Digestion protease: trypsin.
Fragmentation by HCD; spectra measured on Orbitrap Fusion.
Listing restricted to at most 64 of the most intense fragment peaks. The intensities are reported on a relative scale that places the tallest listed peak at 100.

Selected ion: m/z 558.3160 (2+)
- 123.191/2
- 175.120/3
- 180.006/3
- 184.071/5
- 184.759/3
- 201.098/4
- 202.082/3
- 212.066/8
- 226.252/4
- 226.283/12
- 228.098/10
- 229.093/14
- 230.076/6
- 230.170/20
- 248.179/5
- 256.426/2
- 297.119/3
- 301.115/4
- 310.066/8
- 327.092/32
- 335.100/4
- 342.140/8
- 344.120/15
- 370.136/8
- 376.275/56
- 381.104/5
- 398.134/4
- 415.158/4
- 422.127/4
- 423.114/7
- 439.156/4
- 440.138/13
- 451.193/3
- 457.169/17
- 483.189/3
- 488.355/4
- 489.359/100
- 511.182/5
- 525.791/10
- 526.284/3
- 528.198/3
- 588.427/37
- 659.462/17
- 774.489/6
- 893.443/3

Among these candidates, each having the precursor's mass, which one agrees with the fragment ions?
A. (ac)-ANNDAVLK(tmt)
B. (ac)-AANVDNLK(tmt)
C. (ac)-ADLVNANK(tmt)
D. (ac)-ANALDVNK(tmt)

A = (ac)-ANNDAVLK(tmt).

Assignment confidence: confident
Explained peaks: 489.359 (y2), 376.275 (y1), 588.427 (y3), 230.170 (cleaved tag), 659.462 (y4), 457.169 (b4), 344.120 (NND internal), 229.093 (NN internal), 440.138 (b4-NH3), 228.098 (b2), 342.140 (b3), 230.076 (ND internal), 774.489 (y5), 511.182 (b5-NH3), 301.115 (NDA internal), 415.158 (NNDA internal), 201.098 (NN-CO internal), 439.156 (b4-H2O), 528.198 (b5), 202.082 (ND-CO internal)